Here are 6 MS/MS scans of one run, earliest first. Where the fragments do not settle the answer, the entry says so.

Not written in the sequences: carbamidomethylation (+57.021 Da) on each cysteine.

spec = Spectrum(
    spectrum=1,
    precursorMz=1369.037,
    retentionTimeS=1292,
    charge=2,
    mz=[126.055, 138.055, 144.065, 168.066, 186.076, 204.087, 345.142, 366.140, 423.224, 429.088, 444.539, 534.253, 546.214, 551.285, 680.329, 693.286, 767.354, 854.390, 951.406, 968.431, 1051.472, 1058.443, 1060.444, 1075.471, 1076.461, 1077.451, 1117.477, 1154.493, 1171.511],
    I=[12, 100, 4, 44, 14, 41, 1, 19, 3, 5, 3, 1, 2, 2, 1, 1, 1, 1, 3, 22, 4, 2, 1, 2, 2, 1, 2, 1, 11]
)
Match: NSSEQFEK, glycosylated (about 1769 Da of glycan, composition uncertain) (prob. 90%)
Annotated peaks: 138.055 is ox HexNAc fragment; 144.065 is ox HexNAc fragment; 168.066 is ox HexNAc-2H2O; 186.076 is ox HexNAc-H2O; 204.087 is ox HexNAc; 345.142 is SEQ internal; 366.140 is ox HexHexNAc; 423.224 is y_3; 534.253 is y_4-NH3; 546.214 is b_5; 551.285 is y_4; 680.329 is y_5; 693.286 is b_6; 767.354 is y_6; 854.390 is y_7; 968.431 is Y0; 1171.511 is Y1

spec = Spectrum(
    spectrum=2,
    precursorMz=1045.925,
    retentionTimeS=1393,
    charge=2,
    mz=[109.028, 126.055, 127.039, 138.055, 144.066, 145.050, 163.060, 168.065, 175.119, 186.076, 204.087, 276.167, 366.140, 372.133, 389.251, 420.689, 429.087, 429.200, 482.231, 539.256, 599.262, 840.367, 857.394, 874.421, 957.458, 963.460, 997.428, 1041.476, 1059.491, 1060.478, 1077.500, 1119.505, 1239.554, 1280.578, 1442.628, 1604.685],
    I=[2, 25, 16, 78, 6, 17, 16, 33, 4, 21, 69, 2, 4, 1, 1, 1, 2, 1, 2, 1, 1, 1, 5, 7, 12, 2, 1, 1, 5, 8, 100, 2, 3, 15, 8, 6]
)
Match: NPCN(+1216.42)ITR (prob. 90%)
Annotated peaks: 138.055 is ox HexNAc fragment; 144.066 is ox HexNAc fragment; 168.065 is ox HexNAc-2H2O; 175.119 is y_1; 186.076 is ox HexNAc-H2O; 204.087 is ox HexNAc; 276.167 is y_2; 366.140 is ox HexHexNAc; 372.133 is b_3; 389.251 is y_3; 539.256 is Y1²⁺; 599.262 is b_5; 874.421 is Y0; 1077.500 is Y1; 1280.578 is Y2; 1442.628 is Y3; 1604.685 is Y4

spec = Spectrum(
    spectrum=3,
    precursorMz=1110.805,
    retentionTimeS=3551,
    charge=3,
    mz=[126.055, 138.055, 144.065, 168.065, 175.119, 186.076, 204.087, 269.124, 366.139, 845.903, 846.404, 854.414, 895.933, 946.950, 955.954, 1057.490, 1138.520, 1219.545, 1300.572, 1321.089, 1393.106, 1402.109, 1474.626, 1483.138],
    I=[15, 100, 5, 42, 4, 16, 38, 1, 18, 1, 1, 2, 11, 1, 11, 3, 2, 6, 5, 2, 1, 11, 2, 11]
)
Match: unassigned

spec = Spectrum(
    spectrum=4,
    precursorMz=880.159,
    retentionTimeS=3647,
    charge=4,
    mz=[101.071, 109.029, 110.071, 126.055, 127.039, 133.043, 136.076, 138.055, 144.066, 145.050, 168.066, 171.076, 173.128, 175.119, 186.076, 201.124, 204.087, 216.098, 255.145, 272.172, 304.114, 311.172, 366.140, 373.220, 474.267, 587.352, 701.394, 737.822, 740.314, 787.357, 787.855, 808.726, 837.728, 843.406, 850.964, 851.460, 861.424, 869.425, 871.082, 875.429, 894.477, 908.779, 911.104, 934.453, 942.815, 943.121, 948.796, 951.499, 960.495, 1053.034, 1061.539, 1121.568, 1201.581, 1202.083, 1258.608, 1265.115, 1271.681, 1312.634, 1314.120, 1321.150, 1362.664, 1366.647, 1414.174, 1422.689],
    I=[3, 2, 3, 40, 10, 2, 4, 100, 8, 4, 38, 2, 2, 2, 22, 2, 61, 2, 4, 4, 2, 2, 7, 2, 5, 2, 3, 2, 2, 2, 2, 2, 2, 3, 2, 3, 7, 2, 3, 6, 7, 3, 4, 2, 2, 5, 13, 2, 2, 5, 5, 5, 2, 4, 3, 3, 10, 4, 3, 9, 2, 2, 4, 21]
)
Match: ISQNCHNSSSRVPITVCNLTTPR with an N-glycan of about 876 Da, composition not settled (prob. 90%)
Annotated peaks: 101.071 is Imm-Q; 110.071 is Imm-H; 133.043 is Imm-C(cam); 138.055 is ox HexNAc fragment; 144.066 is ox HexNAc fragment; 168.066 is ox HexNAc-2H2O; 173.128 is a_2; 175.119 is y_1; 186.076 is ox HexNAc-H2O; 201.124 is b_2; 204.087 is ox HexNAc; 216.098 is SQ internal; 255.145 is y_2-NH3; 272.172 is y_2; 311.172 is b_3-H2O; 366.140 is ox HexHexNAc; 373.220 is y_3; 474.267 is y_4; 587.352 is y_5; 701.394 is y_6; 740.314 is b_6; 843.406 is y_22³⁺; 850.964 is y_15²⁺; 851.460 is y_15²⁺ iso1; 861.424 is y_7; 894.477 is y_16²⁺; 948.796 is Y1³⁺; 951.499 is y_17²⁺; 960.495 is y_8; 1061.539 is y_9; 1271.681 is y_11; 1321.150 is Y0²⁺; 1422.689 is Y1²⁺

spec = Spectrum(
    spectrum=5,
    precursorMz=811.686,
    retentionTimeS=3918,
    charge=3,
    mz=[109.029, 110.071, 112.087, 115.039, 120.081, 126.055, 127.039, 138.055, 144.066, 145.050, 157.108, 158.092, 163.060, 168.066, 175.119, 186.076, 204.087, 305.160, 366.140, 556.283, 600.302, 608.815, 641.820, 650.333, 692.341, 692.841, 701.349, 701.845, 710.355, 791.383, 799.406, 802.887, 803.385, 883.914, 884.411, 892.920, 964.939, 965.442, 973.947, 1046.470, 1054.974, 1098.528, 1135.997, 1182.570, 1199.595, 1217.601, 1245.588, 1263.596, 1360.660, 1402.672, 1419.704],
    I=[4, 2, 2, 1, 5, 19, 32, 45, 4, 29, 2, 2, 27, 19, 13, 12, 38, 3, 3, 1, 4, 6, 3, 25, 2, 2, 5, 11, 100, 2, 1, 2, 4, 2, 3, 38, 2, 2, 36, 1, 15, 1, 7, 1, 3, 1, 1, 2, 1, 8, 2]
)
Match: RFN(+1216.42)GSVSFFR (prob. 90%)
Annotated peaks: 112.087 is Imm-R-NH3; 120.081 is Imm-F; 138.055 is ox HexNAc fragment; 144.066 is ox HexNAc fragment; 157.108 is y_1-H2O; 158.092 is y_1-NH3; 168.066 is ox HexNAc-2H2O; 175.119 is y_1; 186.076 is ox HexNAc-H2O; 204.087 is ox HexNAc; 305.160 is y_2-NH3; 366.140 is ox HexHexNAc; 556.283 is y_4; 608.815 is Y0²⁺; 710.355 is Y1²⁺; 799.406 is y_7; 892.920 is Y3²⁺; 973.947 is Y4²⁺; 1054.974 is Y5²⁺; 1419.704 is Y1

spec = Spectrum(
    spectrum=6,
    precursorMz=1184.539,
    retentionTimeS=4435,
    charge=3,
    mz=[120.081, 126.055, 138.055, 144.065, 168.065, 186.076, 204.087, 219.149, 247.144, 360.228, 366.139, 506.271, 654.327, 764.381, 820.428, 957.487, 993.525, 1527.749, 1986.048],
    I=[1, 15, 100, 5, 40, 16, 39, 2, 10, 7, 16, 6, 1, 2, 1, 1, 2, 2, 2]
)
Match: no confident match

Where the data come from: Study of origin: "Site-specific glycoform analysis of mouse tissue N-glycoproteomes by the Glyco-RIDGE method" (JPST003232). Taxon: Mus musculus. The study maps site-specific N-glycoforms across six mouse tissues (kidney, liver, pancreas, spleen, stomach, testis) to compare glycan heterogeneity between tissues. It uses an MS1-based glycopeptide detection method (Glyco-RIDGE). Glycopeptides were desialylated and some were fractionated on reversed-phase (ODS) before LC-MS. Conditions of this sample: material: spleen. Enzyme: trypsin. Instrument = LTQ Orbitrap Velos.